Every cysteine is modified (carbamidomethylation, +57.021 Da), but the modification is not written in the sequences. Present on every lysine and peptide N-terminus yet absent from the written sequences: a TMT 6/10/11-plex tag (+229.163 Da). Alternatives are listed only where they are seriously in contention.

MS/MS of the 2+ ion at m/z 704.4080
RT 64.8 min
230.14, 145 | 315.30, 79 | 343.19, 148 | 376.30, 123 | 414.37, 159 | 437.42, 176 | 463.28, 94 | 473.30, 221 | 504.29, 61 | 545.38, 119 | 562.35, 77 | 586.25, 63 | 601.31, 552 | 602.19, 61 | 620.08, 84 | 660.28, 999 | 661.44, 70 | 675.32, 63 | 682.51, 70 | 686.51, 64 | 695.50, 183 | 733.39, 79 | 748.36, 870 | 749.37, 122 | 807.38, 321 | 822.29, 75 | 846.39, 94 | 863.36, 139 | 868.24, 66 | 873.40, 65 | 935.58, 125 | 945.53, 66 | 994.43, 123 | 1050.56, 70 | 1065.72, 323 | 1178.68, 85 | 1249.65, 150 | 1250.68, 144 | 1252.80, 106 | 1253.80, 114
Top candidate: IAMDFPGAK (confidence 99%)
Monoisotopic mass: 1406.7998 Da; Bonds covered: 7 of 8; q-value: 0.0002; Organism: Mus musculus; Measured neutral mass: 1406.801 Da
Peak identities: [(315.30, "a1"), (343.19, "b1"), (376.30, "y1"), (414.37, "b2"), (504.29, "y3"), (545.38, "b3"), (601.31, "y4"), (602.19, "y4 M+1"), (660.28, "b4"), (661.44, "b4 M+1"), (695.50, "prec-H2O^2"), (748.36, "y5"), (749.37, "y5 M+1"), (807.38, "b5"), (846.39, "y6-NH3"), (863.36, "y6"), (994.43, "y7"), (1065.72, "y8")]

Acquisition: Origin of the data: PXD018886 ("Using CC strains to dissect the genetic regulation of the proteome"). Sample: Mus musculus. Sample details: material: liver; strain: Collaborative Cross inbred strains (mixed); mixed: 10 Collaborative Cross mice of both sexes plus pooled reference channel. Protease: trypsin. Note that the data were acquired on Orbitrap Fusion Lumos with CID fragmentation. The fragment scans are low resolution (about ±0.5 m/z).